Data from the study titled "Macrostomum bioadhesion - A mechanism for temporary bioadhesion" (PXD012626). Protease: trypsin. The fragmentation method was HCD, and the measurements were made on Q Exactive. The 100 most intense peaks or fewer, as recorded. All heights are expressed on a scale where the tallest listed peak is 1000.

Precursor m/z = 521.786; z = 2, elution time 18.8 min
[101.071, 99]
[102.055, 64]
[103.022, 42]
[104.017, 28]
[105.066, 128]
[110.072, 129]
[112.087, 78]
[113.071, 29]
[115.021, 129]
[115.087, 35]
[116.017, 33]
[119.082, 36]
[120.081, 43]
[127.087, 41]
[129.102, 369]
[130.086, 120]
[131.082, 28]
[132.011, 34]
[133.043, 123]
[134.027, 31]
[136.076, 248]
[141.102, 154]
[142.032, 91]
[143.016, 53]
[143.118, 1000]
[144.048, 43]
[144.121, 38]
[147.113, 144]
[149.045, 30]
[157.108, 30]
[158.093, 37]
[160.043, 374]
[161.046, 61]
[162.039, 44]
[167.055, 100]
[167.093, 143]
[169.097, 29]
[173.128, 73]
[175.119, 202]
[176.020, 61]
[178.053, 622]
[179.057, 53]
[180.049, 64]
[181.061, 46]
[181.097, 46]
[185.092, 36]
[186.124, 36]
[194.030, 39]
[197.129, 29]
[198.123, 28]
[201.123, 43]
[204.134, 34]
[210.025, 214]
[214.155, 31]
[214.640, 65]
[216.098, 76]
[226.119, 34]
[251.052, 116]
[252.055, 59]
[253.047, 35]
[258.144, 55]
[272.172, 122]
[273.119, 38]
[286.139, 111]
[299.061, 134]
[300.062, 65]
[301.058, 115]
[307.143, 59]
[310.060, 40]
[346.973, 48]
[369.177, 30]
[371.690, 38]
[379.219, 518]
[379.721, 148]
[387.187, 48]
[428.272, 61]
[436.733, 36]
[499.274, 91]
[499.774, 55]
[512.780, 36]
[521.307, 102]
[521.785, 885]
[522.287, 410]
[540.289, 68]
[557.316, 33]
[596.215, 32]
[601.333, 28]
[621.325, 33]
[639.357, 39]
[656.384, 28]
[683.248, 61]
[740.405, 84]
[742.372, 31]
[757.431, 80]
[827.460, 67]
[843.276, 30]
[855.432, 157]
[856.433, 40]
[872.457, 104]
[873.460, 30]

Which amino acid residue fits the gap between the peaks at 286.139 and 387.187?
The residue matching the gap of 101.048 is threonine (T), residue mass 101.048.

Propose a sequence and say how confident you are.
[Carbamidomethyl]-IDTVERPR [0.90]

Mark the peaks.
102.055  imm(E)
112.087  imm(R-NH3)
143.118  a1
144.121  a1 isotope
157.108  y1-H2O
158.093  y1-NH3
175.119  y1
258.144  a2
272.172  y2
286.139  b2
369.177  b3-H2O
379.219  y6(2+)
379.721  y6(2+) isotope
387.187  b3
428.272  y3
436.733  y7(2+)
512.780  precursor-H2O(2+)
521.785  precursor(2+)
522.287  precursor(2+) isotope
540.289  y4-NH3
557.316  y4
639.357  y5-NH3
656.384  y5
740.405  y6-NH3
757.431  y6
855.432  y7-NH3
856.433  y7-NH3 isotope
872.457  y7
873.460  y7 isotope

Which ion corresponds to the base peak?
Peak at m/z 143.118, assigned a1: the first residue (I), charge 1+, minus CO.